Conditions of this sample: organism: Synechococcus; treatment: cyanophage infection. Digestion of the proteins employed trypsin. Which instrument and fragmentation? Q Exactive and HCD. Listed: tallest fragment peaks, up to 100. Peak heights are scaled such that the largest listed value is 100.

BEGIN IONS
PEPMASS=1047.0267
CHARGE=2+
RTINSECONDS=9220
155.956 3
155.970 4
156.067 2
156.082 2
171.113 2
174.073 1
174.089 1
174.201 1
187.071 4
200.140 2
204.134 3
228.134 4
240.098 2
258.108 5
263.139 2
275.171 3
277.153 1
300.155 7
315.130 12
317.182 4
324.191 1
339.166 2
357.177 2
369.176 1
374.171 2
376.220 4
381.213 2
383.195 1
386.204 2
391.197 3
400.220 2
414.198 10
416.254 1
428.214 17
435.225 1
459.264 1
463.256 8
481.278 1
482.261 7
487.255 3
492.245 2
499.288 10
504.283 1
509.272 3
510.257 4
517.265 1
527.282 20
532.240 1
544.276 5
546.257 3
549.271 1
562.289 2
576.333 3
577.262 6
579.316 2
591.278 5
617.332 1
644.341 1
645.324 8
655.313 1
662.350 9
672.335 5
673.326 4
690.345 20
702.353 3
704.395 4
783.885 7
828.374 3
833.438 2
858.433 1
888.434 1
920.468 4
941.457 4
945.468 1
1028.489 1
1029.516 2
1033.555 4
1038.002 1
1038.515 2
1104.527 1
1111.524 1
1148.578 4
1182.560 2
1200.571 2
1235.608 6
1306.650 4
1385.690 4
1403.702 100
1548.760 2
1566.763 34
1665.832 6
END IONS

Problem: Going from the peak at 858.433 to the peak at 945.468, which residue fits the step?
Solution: The interval measures 87.035 and matches serine (S), residue mass 87.032.

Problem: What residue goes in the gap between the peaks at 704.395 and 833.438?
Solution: The difference is 129.043, which corresponds to glutamate (E), residue mass 129.043.

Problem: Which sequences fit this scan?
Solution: LGEQVYPASDLSEQISTAGK
Assignment confidence: very high
Runners-up: none in contention

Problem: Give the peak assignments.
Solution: 171.113: b2, 187.071: internal GE, 200.140: internal QV-CO, 204.134: y2, 228.134: internal QV, 240.098: internal EQ-H2O, 258.108: internal EQ, 263.139: internal VY, 275.171: y3, 300.155: b3, 315.130: internal GEQ, 339.166: internal EQV-H2O, 357.177: internal EQV, 376.220: y4, 391.197: internal QVY, 400.220: a4, 414.198: internal GEQV, 428.214: b4, 499.288: a5, 509.272: b5-H2O, 510.257: b5-NH3, 527.282: b5, 576.333: y6, 662.350: a6, 672.335: b6-H2O, 690.345: b6, 702.353: y14²⁺, 704.395: y7, 783.885: y15²⁺, 833.438: y8, 858.433: b8, 920.468: y9, 945.468: b9, 1033.555: y10, 1038.515: precursor-NH3²⁺, 1148.578: y11, 1235.608: y12, 1306.650: y13, 1385.690: y14-H2O, 1403.702: y14, 1548.760: y15-H2O, 1566.763: y15, 1665.832: y16